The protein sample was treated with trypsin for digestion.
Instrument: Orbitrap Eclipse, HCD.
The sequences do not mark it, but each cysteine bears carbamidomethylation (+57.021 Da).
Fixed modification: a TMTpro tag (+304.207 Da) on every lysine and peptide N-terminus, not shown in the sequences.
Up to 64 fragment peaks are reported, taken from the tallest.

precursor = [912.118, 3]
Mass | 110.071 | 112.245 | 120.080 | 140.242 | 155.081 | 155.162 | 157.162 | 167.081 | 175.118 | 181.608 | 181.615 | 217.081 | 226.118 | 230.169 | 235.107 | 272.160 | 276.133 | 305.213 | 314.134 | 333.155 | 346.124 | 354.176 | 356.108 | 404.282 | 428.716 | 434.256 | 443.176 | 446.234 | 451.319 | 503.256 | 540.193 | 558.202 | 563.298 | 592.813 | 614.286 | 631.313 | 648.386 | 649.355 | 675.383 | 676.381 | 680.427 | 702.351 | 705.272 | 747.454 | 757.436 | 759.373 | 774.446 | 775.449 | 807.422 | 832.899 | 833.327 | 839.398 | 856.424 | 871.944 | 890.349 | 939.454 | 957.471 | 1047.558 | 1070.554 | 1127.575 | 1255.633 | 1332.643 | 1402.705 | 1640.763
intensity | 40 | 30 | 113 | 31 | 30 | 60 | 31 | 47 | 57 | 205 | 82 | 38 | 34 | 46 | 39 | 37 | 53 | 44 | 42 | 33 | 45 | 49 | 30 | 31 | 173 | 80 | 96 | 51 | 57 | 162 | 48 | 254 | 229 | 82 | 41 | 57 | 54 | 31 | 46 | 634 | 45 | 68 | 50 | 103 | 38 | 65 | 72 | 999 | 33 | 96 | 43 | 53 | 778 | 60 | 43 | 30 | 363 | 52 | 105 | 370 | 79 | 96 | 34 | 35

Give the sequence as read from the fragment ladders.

The precursor sits at m/z 912.118 with charge 3+, so the neutral mass is 2733.332 Da.

For the y series, read from the C-terminus and start from water plus a proton (19.018):
y1 175.118: +156.100 = R
y(n) 446.234: +271.116 = possibly D + R (order not shown)
y(n) 503.256: +57.022 = G
y(n) 631.313: +128.057 = Q
y(n) 702.351: +71.038 = A
y(n) 759.373: +57.022 = G
y(n) 856.424: +97.051 = P
y(n) 957.471: +101.047 = T
y(n) 1070.554: +113.083 = L/I
y(n) 1127.575: +57.021 = G
y(n) 1255.633: +128.058 = Q
y(n) 1402.705: +147.072 = F
What is left from the last y ion to MH+: 1331.63 = a stretch of undetermined residues

b series, N-terminal end first, starting from the mass of a proton (1.007):
b1 434.256: +433.249 = E with the terminal +304.21
b2 563.298: +129.042 = E
b3 676.381: +113.083 = L/I
b4 775.449: +99.068 = V
b(n) 1332.643: +557.194 = a stretch of undetermined residues

That gives EELV[557.194]FQGLTPGAQG[271.116]R; these steps do not settle the rest. Mass does not tell L from I, so L stands for either.

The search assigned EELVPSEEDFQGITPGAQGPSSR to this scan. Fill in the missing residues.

PSEED weighs 557.197, for the gap of 557.194.
PSS weighs 271.117, for the gap of 271.116.
The peptide's calculated mass is 2733.342 Da.

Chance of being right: 99%
Fragment annotation:
ion	m/z
Imm-F	120.08
int(PG)	155.08
y1	175.12
int(SE)	217.08
int(PGA)	226.12
int(GIT)	272.16
int(FQ)	276.13
whole tag	305.21
int(PSE)	314.13
int(FQG)	333.16
int(SEE)	346.12
int(PGAQ)	354.18
y9++	428.72
b1	434.26
int(PSEE)	443.18
y4	446.23
y5	503.26
int(PSEED)	558.20
b2	563.30
y6-NH3	614.29
y6	631.31
a3	648.39
b3	676.38
y7	702.35
int(PSEEDF)	705.27
a4	747.45
b4-H2O	757.44
y8	759.37
b4	775.45
y9-NH3	839.40
y9	856.42
y10-H2O	939.45
y10	957.47
y11	1070.55
y12	1127.58
y13	1255.63
b9	1332.64
y14	1402.71